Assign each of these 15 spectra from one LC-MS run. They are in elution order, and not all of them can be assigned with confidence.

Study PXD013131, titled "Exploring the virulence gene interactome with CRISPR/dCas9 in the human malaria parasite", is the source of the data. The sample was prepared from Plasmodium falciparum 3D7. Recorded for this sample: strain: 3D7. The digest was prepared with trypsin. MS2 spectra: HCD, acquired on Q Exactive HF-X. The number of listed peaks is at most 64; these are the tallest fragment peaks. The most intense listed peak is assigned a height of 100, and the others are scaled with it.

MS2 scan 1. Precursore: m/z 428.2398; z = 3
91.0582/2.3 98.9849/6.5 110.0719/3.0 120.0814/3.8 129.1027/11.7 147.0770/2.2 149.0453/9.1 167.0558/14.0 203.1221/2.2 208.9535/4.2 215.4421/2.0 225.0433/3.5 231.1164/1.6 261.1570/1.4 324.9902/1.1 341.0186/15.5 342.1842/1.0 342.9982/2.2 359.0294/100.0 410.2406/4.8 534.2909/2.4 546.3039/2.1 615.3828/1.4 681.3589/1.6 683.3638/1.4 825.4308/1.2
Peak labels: 546.3039: y(5) | 683.3638: y(6) +H | 342.1842: y(6) 2+ | 825.4308: y(8) +AA | 110.0719: imm(H)
Suggested sequence: KVMVAAHGNSLR (fairly confident, 90%)
Elemental formula: C54H95N19O15S | Bond coverage: 3 of 11 | Residues whose order the peaks leave open: K1-V4, G8-R12

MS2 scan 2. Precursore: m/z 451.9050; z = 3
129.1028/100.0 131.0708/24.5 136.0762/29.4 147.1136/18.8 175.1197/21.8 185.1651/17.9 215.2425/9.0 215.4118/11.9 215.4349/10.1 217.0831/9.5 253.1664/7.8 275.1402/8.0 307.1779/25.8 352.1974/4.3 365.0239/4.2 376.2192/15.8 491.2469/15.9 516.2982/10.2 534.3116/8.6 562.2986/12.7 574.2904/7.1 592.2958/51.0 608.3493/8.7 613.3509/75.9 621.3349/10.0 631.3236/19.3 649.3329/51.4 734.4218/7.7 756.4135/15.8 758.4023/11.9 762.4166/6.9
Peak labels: 147.1136: y(1) +K | 376.2192: y(3) +TQ | 491.2469: y(4) +D | 592.2958: y(5) +T | 562.2986: b(4) | 649.3329: b(5) +S | 762.4166: b(6) +I | 129.1028: y(1)-H2O | 574.2904: y(5)-H2O | 253.1664: b(2)-NH3 | 631.3236: b(5)-H2O | 621.3349: a(5) | 734.4218: a(6) | 136.0762: imm(Y)
Suggested sequence: IRYESITDTQK (confident, 99%)
Elemental formula: C58H96N16O21 | Bond coverage: 6 of 10 | Residues whose order the peaks leave open: I1-E4, T9-Q10

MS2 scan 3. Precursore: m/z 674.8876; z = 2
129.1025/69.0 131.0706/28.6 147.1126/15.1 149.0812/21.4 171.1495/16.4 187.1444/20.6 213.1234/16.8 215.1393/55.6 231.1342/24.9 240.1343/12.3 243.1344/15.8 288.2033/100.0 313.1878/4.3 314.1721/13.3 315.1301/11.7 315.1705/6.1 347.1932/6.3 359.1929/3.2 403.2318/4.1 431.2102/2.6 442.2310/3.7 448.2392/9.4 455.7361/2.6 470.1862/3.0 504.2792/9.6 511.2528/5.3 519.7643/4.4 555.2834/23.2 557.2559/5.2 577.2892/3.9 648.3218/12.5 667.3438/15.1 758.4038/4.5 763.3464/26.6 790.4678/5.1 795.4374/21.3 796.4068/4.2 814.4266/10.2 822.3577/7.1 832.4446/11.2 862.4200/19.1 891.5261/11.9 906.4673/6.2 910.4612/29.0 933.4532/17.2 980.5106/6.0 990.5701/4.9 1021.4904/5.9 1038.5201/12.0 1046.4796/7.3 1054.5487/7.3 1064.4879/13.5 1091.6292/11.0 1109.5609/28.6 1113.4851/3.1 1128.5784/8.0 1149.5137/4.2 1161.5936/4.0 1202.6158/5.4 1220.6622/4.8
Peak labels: 147.1126: y(1) +K | 790.4678: y(8) | 891.5261: y(9) +T | 990.5701: y(10) +V | 1091.6292: y(11) +T | 1220.6622: y(12) +E | 359.1929: b(3) +KET | 129.1025: y(1)-H2O | 240.1343: b(2)-H2O
Suggested sequence: KETVTAVLSTTAK (fairly confident, 90%)
Elemental formula: C58H105N15O21 | Bond coverage: 6 of 12 | Residues whose order the peaks leave open: A6-A12

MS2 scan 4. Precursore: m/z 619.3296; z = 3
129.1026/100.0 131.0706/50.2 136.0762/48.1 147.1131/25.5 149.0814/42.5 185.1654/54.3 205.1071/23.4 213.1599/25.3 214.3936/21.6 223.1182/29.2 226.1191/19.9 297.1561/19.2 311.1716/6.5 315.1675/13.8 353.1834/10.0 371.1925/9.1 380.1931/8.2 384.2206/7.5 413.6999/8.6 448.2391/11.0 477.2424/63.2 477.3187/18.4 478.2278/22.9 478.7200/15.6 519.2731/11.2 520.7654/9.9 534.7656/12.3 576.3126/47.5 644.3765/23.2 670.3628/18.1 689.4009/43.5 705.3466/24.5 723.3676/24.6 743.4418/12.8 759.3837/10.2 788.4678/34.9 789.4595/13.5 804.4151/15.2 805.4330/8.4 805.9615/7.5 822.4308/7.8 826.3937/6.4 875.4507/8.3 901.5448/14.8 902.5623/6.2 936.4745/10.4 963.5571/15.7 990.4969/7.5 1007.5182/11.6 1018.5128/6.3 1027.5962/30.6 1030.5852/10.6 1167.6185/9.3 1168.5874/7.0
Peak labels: 477.2424: y(5) | 576.3126: y(6) +V | 689.4009: y(7) +L | 788.4678: y(8) +V | 901.5448: y(9) +I | 1030.5852: y(10) +E | 826.3937: b(7) | 413.6999: b(7) 2+ | 478.2278: b(8) 2+ +E | 534.7656: b(9) 2+ +I | 297.1561: int. SQV-H2O | 315.1675: int. SQV | 380.1931: int. HEI
Suggested sequence: MDKSQVHEIVLVGGSTR (fairly confident, 90%)
Elemental formula: C78H134N24O26S | Bond coverage: 6 of 16 | Residues whose order the peaks leave open: M1-H7, G13-R17

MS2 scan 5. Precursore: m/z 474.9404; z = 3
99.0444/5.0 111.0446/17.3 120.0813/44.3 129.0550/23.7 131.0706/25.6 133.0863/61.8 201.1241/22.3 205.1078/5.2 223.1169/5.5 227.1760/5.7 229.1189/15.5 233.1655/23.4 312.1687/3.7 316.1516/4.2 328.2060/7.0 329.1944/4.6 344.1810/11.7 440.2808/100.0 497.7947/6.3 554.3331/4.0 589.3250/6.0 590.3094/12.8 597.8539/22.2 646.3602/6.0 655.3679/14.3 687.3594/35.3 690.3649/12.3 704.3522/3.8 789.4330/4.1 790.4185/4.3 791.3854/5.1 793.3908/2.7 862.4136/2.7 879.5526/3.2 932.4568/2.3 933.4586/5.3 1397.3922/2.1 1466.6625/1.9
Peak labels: 329.1944: y(3) +PGR | 879.5526: y(8) | 440.2808: y(8) 2+ | 497.7947: y(9) 2+ +D | 554.3331: y(10) 2+ +L | 597.8539: y(11) 2+ +S | 655.3679: y(12) 2+ +D | 229.1189: b(2) +ID | 316.1516: b(3) +S | 312.1687: y(3)-NH3 | 646.3602: y(12)-H2O 2+ | 201.1241: a(2)
Suggested sequence: IDSLDPALIRPGR (confident, 99%)
Elemental formula: C62H107N19O19 | Bond coverage: 6 of 12 | Residues whose order the peaks leave open: P6-R10, P11-R13

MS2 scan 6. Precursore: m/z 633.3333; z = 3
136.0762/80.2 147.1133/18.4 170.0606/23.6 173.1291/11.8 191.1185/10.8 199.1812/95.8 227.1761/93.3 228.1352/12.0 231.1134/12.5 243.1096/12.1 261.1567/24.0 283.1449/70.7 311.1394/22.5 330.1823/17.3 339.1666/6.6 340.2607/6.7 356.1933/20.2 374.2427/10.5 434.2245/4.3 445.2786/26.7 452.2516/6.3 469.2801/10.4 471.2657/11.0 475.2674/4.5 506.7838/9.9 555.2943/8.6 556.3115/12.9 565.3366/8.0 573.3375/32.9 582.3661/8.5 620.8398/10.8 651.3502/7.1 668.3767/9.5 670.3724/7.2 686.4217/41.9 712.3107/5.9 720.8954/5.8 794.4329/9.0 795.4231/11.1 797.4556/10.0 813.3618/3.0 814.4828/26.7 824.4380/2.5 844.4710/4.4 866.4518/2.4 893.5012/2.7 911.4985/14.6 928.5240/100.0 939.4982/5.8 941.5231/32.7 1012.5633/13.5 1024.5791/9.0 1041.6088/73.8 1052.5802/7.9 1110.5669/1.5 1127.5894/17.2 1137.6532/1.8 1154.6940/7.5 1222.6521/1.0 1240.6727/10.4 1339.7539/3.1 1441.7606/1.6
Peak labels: 147.1133: y(1) +K | 844.4710: y(7) | 941.5231: y(8) +P | 471.2657: y(8) 2+ | 1012.5633: y(9) +A | 506.7838: y(9) 2+ | 1127.5894: y(10) +D | 1240.6727: y(11) +I | 620.8398: y(11) 2+ | 670.3724: y(12) 2+ +V | 720.8954: y(13) 2+ +T | 794.4329: y(14) 2+ +F | 311.1394: b(2) +YF | 1110.5669: y(10)-NH3 | 555.2943: y(10)-H2O 2+ | 1222.6521: y(11)-H2O | 283.1449: a(2) | 136.0762: imm(Y)
Suggested sequence: YFFTVIDAPGHKDFIK (confident, 99%)
Elemental formula: C93H132N20O23 | Bond coverage: 9 of 15 | Residues whose order the peaks leave open: Y1-F2, G10-I15

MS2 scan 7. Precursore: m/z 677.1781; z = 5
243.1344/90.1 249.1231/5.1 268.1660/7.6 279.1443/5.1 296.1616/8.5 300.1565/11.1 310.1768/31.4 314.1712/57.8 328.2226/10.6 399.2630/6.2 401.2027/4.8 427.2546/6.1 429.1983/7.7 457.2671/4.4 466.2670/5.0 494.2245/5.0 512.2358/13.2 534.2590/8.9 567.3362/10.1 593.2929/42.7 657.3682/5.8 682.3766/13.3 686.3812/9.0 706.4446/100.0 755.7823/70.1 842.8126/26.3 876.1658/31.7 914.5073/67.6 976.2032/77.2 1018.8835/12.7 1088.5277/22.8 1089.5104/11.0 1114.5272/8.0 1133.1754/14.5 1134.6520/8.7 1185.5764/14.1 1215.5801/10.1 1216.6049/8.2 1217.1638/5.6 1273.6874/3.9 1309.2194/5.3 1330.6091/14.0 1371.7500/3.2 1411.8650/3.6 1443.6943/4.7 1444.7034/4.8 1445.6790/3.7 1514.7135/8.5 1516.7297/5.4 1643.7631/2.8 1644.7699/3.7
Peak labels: 310.1768: y(2) +YK | 466.2670: y(4) +GV | 1411.8650: y(12) | 706.4446: y(12) 2+ | 1133.1754: y(19) 2+ | 755.7823: y(19) 3+ | 876.1658: y(22) 3+ +TME | 914.5073: y(23) 3+ +D | 1018.8835: y(26) 3+ +EAL | 328.2226: b(3) +TLI | 457.2671: b(4) +E | 296.1616: int. IEA-H2O | 300.1565: int. ALD | 314.1712: int. IEA | 401.2027: int. ALDT | 427.2546: int. LIEA | 429.1983: int. EALD
Suggested sequence: TLIEALDTMEPPKRPYDKPLRIPLQGVYK (fairly confident, 90%)
Elemental formula: C155H253N39O43S | Bond coverage: 8 of 28 | Residues whose order the peaks leave open: T1-I3, A5-L6, T8-E10, P11-D17, K18-Q25, G26-V27, Y28-K29

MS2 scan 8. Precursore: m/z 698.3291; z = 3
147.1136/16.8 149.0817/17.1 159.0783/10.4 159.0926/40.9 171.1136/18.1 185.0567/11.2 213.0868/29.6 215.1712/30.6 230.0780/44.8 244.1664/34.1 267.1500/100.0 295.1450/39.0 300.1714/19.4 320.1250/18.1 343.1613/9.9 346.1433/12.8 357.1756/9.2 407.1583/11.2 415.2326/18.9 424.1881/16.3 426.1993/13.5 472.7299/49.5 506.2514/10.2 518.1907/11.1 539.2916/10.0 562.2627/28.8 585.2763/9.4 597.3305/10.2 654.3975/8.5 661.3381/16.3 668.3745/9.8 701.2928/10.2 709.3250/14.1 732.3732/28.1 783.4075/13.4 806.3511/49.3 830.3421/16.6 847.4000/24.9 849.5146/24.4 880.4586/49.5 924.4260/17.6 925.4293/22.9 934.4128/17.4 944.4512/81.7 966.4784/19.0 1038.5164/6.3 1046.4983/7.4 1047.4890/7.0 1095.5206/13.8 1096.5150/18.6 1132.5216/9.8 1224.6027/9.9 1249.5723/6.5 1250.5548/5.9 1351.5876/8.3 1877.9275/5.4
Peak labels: 147.1136: y(1) +K | 506.2514: y(4) +TEE | 806.3511: y(7) +GDQ | 934.4128: y(8) +Q | 1047.4890: y(9) +L | 1249.5723: y(11) +SD | 230.0780: b(2) +DN | 343.1613: b(3) +L | 1046.4983: b(9) | 426.1993: b(4)-H2O | 539.2916: b(5)-H2O | 159.0926: imm(W)
Suggested sequence: DNLTLWTSDLQGDQTEEK (fairly confident, 90%)
Elemental formula: C88H137N23O36 | Bond coverage: 8 of 17 | Residues whose order the peaks leave open: D1-N2, T4-T7, S8-D9, G12-Q14, T15-E17

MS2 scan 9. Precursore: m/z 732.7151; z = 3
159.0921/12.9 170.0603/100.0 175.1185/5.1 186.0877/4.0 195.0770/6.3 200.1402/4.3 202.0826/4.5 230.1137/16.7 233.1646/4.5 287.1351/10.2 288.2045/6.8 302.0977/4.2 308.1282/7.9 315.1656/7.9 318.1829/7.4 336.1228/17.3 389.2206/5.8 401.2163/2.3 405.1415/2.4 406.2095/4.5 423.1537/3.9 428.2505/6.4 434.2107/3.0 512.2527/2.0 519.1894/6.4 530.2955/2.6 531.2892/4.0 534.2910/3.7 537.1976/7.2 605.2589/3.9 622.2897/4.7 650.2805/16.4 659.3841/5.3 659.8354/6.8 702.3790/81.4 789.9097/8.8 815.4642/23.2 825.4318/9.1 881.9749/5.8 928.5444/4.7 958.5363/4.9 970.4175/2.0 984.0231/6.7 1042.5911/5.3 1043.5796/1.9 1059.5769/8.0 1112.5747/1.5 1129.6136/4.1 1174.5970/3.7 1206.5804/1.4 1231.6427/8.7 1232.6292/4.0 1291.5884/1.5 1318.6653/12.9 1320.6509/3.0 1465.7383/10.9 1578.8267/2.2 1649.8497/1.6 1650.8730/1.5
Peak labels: 175.1185: y(1) +R | 288.2045: y(2) +I | 531.2892: y(4) +NE | 659.3841: y(5) +K | 958.5363: y(8) +GEI | 1059.5769: y(9) +T | 530.2955: y(9) 2+ | 1174.5970: y(10) +D | 1231.6427: y(11) +G | 1318.6653: y(12) +S | 659.8354: y(12) 2+ | 1465.7383: y(13) +F | 1578.8267: y(14) +L | 789.9097: y(14) 2+ | 1649.8497: y(15) +A | 825.4318: y(15) 2+ | 881.9749: y(16) 2+ +L | 984.0231: y(18) 2+ +GF | 230.1137: b(2) +TQ | 287.1351: b(3) +G | 434.2107: b(4) +F | 406.2095: a(4) | 318.1829: int. GFL | 389.2206: int. GFLA | 428.2505: int. GEIK
Suggested sequence: TQGFLALFSGDTGEIKNEIR (confident, 99%)
Elemental formula: C97H154N26O32 | Bond coverage: 15 of 19 | Residues whose order the peaks leave open: T1-Q2, G13-I15, N17-E18

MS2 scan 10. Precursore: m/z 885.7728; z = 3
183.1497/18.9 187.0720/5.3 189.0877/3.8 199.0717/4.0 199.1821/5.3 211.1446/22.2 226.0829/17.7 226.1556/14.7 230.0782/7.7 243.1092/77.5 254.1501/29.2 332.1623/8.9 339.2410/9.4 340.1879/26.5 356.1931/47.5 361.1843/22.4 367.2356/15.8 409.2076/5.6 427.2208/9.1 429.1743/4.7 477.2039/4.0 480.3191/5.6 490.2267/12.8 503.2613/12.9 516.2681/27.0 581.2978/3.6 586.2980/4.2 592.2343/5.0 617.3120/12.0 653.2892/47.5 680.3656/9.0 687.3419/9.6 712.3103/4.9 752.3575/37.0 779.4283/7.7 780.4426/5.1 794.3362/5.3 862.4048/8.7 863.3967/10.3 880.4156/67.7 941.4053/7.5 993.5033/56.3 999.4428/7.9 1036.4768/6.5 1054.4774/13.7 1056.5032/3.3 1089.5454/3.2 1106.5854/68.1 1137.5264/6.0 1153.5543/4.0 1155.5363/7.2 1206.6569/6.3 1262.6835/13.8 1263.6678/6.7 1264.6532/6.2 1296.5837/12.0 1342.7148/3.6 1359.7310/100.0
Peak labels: 361.1843: y(3) +GER | 490.2267: y(4) +E | 653.2892: y(5) +Y | 752.3575: y(6) +V | 880.4156: y(7) +Q | 993.5033: y(8) +I | 1106.5854: y(9) +L | 1262.6835: y(11) +GV | 1359.7310: y(12) +P | 680.3656: y(12) 2+ | 243.1092: b(2) +NQ | 356.1931: b(3) +I | 503.2613: b(4) +F | 1054.4774: b(9) | 1296.5837: b(11) +NQ | 862.4048: y(7)-H2O | 863.3967: y(7)-NH3 | 1342.7148: y(12)-NH3 | 226.0829: b(2)-NH3 | 586.2980: b(5)-H2O | 687.3419: b(6)-H2O | 1036.4768: b(9)-H2O | 187.0720: int. AD | 230.0782: int. DN | 254.1501: int. PGV | 367.2356: int. PGVL | 429.1743: int. ADNQ | 480.3191: int. PGVLI
Suggested sequence: NQIFTTYADNQPGVLIQVYEGER (confident, 99%)
Elemental formula: C118H179N31O39 | Bond coverage: 13 of 22 | Residues whose order the peaks leave open: N1-Q2, T5-D9, N10-Q11, G13-V14, G21-R23

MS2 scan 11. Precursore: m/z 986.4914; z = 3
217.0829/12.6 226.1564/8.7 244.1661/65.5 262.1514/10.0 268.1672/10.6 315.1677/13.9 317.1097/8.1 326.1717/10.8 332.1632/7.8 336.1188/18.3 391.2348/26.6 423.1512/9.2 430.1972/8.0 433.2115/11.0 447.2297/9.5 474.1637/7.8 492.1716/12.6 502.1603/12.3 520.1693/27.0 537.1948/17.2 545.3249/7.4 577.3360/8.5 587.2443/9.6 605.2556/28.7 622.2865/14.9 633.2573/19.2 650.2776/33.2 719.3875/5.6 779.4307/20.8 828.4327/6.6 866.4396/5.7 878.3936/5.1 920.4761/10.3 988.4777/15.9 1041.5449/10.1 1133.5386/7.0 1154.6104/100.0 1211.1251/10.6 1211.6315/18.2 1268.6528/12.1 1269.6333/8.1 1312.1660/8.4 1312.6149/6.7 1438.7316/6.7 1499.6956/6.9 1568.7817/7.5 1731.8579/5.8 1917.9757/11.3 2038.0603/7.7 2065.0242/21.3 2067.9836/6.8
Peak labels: 244.1661: y(2) +PK | 391.2348: y(3) +F | 577.3360: y(5) +SV | 828.4327: y(14) 2+ | 1041.5449: y(18) 2+ | 1154.6104: y(20) 2+ +PE | 336.1188: b(3) +YGD | 423.1512: b(4) +S | 537.1948: b(5) +N | 650.2776: b(6) +L | 226.1564: y(2)-H2O | 520.1693: b(5)-NH3 | 633.2573: b(6)-NH3 | 622.2865: a(6) | 217.0829: int. SE | 315.1677: int. SNL | 317.1097: int. DSN | 430.1972: int. DSNL
Suggested sequence: YGDSNLPEEIAIRPTSETIMYSVFPK (fairly confident, 90%)
Elemental formula: C133H205N31O43S | Bond coverage: 9 of 25 | Residues whose order the peaks leave open: Y1-D3, P7-E8, E9-I12, R13-Y21, S22-V23, P25-K26

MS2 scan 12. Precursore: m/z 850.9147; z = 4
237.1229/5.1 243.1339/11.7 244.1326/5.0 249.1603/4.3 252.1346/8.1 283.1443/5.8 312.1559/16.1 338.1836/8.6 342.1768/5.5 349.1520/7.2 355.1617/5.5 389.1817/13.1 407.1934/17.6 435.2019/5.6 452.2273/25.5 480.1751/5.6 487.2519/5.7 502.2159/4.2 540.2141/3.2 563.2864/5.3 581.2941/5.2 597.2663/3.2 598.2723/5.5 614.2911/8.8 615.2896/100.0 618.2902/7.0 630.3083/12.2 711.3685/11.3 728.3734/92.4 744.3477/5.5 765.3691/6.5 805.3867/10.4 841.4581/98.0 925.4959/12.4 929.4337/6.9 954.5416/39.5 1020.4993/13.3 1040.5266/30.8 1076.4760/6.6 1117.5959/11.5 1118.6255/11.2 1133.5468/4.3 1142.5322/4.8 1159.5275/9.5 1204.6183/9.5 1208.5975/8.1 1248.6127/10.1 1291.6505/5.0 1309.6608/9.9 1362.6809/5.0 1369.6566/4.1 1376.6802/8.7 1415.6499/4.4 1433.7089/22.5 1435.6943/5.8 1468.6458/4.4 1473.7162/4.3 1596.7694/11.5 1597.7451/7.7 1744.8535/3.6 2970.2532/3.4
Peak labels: 338.1836: y(2) +YR | 452.2273: y(3) +N | 615.2896: y(4) +Y | 728.3734: y(5) +L | 841.4581: y(6) +I | 954.5416: y(7) +I | 1117.5959: y(8) +Y | 1204.6183: y(9) +S | 1376.6802: y(11) +GD | 1433.7089: y(12) +G | 1596.7694: y(13) +Y | 243.1339: b(2) +IE | 502.2159: b(5) +GSD | 630.3083: b(6) +K | 925.4959: b(9) +VPV | 1040.5266: b(10) +D | 1208.5975: b(12) +PA | 1309.6608: b(13) +T | 765.3691: b(15) 2+ +YG | 1142.5322: b(22) 2+ | 435.2019: y(3)-NH3 | 598.2723: y(4)-NH3 | 711.3685: b(7)-H2O | 1291.6505: b(13)-H2O | 312.1559: int. PVD | 349.1520: int. YGQ | 581.2941: int. PVDPAT | 618.2902: int. PATYGQ
Suggested sequence: IEGSDKVPVDPATYGQFYGGDSYIILYNYR (confident, 99%)
Elemental formula: C157H226N36O49 | Bond coverage: 19 of 29 | Residues whose order the peaks leave open: I1-E2, G3-D5, V7-V9, P11-A12, Y14-G15, Q16-F17, G20-D21, Y29-R30

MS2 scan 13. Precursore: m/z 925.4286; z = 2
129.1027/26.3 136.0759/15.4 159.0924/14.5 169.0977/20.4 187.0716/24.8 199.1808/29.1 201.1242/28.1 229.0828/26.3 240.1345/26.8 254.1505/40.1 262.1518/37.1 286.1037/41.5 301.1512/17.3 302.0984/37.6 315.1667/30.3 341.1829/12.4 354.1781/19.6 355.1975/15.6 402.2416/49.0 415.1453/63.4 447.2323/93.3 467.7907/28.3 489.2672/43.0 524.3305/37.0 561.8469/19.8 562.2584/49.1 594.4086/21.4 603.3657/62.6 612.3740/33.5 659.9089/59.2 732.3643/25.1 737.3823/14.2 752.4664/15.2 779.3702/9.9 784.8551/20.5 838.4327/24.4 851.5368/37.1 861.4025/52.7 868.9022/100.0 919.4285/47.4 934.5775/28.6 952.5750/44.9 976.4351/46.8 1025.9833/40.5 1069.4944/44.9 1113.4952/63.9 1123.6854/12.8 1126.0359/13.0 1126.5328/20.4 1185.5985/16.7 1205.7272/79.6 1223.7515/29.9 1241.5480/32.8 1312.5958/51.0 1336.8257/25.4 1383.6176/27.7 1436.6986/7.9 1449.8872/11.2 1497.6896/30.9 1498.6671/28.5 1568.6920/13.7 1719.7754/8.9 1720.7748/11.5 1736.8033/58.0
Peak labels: 402.2416: y(4) | 489.2672: y(5) +S | 737.3823: y(7) +TF | 838.4327: y(8) +T | 1185.5985: y(11) +FSL | 1736.8033: y(16) | 868.9022: y(16) 2+ | 229.0828: b(2) +[Acetyl]-AD | 286.1037: b(3) +G | 415.1453: b(4) +E | 129.1027: y(1)-H2O | 1719.7754: y(16)-NH3 | 302.0984: int. DGE | 136.0759: imm(Y) | 1720.7748: y(16)-NH3 M+1
Suggested sequence: [Acetyl]-ADGEYSFSLTTFSPTGK (confident, 99%)
Elemental formula: C83H120N18O30 | Bond coverage: 9 of 16 | Residues whose order the peaks leave open: Y5-S6, F7-L9, T11-F12, P14-K17

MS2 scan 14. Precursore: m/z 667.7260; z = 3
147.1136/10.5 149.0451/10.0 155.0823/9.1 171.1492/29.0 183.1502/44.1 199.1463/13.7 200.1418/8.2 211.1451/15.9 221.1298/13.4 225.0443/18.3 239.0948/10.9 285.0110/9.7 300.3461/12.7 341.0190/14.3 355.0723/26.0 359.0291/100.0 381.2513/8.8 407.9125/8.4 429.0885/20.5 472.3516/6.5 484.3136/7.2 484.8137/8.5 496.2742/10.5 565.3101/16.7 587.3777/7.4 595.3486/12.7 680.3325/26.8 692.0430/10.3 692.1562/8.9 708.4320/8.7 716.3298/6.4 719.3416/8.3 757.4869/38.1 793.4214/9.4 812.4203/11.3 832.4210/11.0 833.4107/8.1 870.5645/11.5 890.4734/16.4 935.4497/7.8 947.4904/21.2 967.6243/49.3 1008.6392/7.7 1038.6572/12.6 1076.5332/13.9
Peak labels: 147.1136: y(1) +K | 472.3516: y(4) +VIL | 587.3777: y(5) +D | 757.4869: y(7) +AV | 870.5645: y(8) +I | 967.6243: y(9) +P | 484.3136: y(9) 2+ | 1038.6572: y(10) +A | 199.1463: b(2) +VV | 719.3416: b(7)-H2O | 832.4210: b(8)-H2O | 833.4107: b(8)-NH3 | 171.1492: a(2) | 381.2513: int. PIAV | 595.3486: int. PIAVDV | 484.8137: y(9) 2+ M+1
Suggested sequence: VVSYNSSLLAPIAVDVILK (fairly confident, 90%)
Elemental formula: C93H157N21O27 | Bond coverage: 8 of 18 | Residues whose order the peaks leave open: S3-L9, A13-V14, V16-L18

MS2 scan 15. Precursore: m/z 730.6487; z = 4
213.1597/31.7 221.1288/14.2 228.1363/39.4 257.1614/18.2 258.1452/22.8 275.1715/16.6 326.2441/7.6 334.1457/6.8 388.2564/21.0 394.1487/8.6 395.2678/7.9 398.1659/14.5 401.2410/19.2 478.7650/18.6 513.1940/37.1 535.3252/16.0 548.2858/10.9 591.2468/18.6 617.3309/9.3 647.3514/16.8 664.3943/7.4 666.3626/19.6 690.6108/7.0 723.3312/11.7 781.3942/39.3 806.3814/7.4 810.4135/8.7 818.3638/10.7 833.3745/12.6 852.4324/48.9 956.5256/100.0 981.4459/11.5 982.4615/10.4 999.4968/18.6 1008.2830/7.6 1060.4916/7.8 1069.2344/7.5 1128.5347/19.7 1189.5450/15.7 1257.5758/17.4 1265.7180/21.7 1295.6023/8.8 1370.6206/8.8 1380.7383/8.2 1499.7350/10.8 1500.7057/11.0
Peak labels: 617.3309: y(5) | 956.5256: y(8) +PEI | 478.7650: y(8) 2+ | 1265.7180: y(11) +PLV | 1380.7383: y(12) +D | 213.1597: b(2) +VL | 326.2441: b(3) +L | 395.2678: b(4)-H2O | 398.1659: int. DPNA | 401.2410: int. LSIS | 513.1940: int. PNADD | 548.2858: int. PEIAH | 647.3514: int. PEIAHV
Suggested sequence: VLLSISSLLTDPNADDPLVPEIAHVYK (tentative, 60%); anything else (tentative, 40%)